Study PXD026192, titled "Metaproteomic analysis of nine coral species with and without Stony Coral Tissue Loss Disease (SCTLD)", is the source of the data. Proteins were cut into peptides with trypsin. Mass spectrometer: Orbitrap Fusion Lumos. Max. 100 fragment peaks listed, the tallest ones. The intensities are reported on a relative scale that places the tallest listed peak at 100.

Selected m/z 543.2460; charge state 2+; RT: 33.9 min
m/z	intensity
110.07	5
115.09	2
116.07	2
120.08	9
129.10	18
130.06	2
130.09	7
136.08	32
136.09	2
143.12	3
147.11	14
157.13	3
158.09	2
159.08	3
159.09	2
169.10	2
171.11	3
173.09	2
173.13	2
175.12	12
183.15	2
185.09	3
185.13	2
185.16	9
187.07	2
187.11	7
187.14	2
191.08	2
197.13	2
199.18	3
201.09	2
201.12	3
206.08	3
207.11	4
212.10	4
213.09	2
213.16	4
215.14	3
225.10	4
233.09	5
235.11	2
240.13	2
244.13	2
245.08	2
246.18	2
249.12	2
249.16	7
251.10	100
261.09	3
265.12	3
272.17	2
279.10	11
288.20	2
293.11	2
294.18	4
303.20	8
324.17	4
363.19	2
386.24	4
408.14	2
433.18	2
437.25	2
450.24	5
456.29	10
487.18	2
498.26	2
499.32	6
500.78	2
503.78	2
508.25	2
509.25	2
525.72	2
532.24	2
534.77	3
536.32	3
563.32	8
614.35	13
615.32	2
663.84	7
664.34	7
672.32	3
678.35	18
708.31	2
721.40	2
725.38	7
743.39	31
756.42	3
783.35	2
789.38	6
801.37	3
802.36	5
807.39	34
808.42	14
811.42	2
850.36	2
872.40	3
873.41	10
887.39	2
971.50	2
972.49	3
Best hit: DYEDLM(+15.99)GVK
Posterior probability: 99%
PTMs: oxidation on M6
Formula: C46H72N10O18S
Mass error: +2.5 ppm
Explained intensity: 56%
Backbone bonds with an ion: 7 of 8
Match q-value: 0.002
Neutral mass: 1084.477 Da
Fragment matches:
y1-H2O: 129.10
y1-NH3: 130.09
imm. Y: 136.08
y1: 147.11
internal-ED: 245.08
y2: 246.18
a2: 251.10
b2-H2O: 261.09
internal-YE-CO: 265.12
b2: 279.10
internal-YE: 293.11
y3: 303.20
y4-CH4SO: 386.24
b3: 408.14
internal-DLM(+15.99)G: 433.18
y4: 450.24
y5-CH4SO: 499.32
y5: 563.32
y6-CH4SO: 614.35
y6: 678.35
y7-CH4SO: 743.39
y7-H2O: 789.38
y7: 807.39